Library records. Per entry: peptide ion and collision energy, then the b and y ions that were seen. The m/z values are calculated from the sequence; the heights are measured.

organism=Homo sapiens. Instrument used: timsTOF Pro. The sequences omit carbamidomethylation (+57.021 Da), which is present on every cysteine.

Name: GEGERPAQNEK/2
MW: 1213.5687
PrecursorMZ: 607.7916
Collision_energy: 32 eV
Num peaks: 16
244.093 66 b3
276.155 73 y2
373.135 66 b4
390.198 73 y3
518.257 22 y4
529.237 78 b5
589.294 25 y5
626.289 27 b6
686.347 51 y6
697.326 100 b7
825.385 78 b8
842.448 42 y7
939.428 46 b9
971.490 35 y8
1028.512 32 y9
1068.470 39 b10

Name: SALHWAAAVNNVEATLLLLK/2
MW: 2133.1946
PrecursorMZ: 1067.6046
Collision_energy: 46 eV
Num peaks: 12
409.219 65 b4
486.365 34 y4
595.299 78 b5
599.449 78 y5
666.336 76 b6
737.373 100 b7
808.410 12 b8
907.478 32 b9
1021.521 76 b10
1113.688 27 y10
1227.731 79 y11
1468.873 12 y14

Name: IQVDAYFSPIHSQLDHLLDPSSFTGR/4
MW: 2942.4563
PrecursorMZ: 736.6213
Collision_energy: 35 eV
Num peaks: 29
242.150 29 b2
284.148 9 y5++
341.218 31 b3
376.190 81 y7++
456.245 48 b4
480.257 47 y4
567.289 31 y5
615.317 25 y11++
654.321 46 y6
679.841 16 b12++
690.346 19 b6
729.373 28 y13++
751.373 100 y7
793.402 37 y14++
836.918 24 y15++
837.414 20 b7
866.400 69 y8
905.448 33 y16++
961.990 41 y17++
979.484 43 y9
1010.516 33 y18++
1054.032 59 y19++
1092.568 7 y10
1097.052 20 b19++
1127.566 33 y20++
1209.098 15 y21++
1229.627 16 y11
1244.616 15 y22++
1457.738 15 y13

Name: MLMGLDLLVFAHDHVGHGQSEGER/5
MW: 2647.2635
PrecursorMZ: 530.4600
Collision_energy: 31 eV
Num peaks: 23
245.132 49 b2
304.162 92 y2
361.183 51 y3
433.194 63 b4
450.202 78 y8++
490.226 64 y4
546.278 35 b5
577.258 52 y5
596.776 48 y11++
654.290 66 y12++
661.305 34 b6
705.316 37 y6
722.819 15 y13++
758.338 72 y14++
762.338 78 y7
831.872 100 y15++
881.406 52 y16++
899.397 28 y8
956.418 24 y9
1055.486 14 y10
1192.545 72 y11
1307.572 49 y12
1515.668 63 y14

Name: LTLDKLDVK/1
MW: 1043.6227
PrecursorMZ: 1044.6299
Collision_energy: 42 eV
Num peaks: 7
443.250 100 b4
474.292 84 y4
571.345 53 b5
602.387 29 y5
684.429 68 b6
799.456 61 b7
898.524 32 b8

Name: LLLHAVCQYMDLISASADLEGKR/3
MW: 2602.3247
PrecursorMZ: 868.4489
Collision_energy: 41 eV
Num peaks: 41
359.198 41 y6++
360.235 17 y3
438.233 32 y8++
468.260 17 b8++
473.751 41 y9++
477.318 42 b4
489.278 15 y4
517.267 84 y10++
548.355 62 b5
549.792 90 b9++
573.809 30 y11++
602.362 41 y5
615.312 16 b10++
630.351 6 y12++
647.424 44 b6
672.826 70 b11++
687.865 26 y13++
717.389 57 y6
729.368 37 b12++
753.385 29 y14++
788.426 46 y7
807.455 13 b7
829.426 33 b14++
834.917 24 y15++
875.458 22 y8
935.513 15 b8
946.495 79 y9
978.961 39 y17++
1028.495 30 y18++
1033.527 100 y10
1064.014 6 y19++
1098.576 20 b9
1122.556 7 b20++
1132.544 29 y20++
1146.611 39 y11
1229.617 6 b10
1259.695 9 y12
1344.644 25 b11
1457.728 27 b12
1505.763 13 y14
1570.812 6 b13

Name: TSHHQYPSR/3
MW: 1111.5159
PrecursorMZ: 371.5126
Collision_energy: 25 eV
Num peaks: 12
262.151 43 y2
326.146 50 b3
359.204 100 y3
394.196 46 y6++
462.725 17 y7++
463.205 55 b4
506.241 6 y8++
522.267 56 y4
591.263 22 b5
650.326 72 y5
754.327 6 b6
787.385 83 y6

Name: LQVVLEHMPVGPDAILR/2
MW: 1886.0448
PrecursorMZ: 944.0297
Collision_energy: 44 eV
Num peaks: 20
242.150 72 b2
288.203 8 y2
341.218 100 b3
401.287 22 y3
440.287 33 b4
472.324 27 y4
553.371 55 b5
682.413 34 b6
684.404 66 y6
741.425 35 y7
819.472 36 b7
840.494 26 y8
937.547 62 y9
950.513 48 b8
1047.566 9 b9
1068.587 27 y10
1146.634 40 b10
1205.646 38 y11
1334.688 44 y12
1447.773 38 y13

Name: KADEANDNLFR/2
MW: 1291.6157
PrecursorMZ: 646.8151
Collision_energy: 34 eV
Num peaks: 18
200.139 26 b2
315.166 28 b3
322.187 16 y2
435.271 18 y3
444.209 42 b4
515.246 36 b5
549.314 62 y4
629.289 27 b6
664.341 39 y5
744.316 58 b7
778.384 40 y6
849.421 100 y7
858.359 6 b8
971.443 26 b9
978.464 34 y8
1093.491 32 y9
1118.511 25 b10
1164.528 28 y10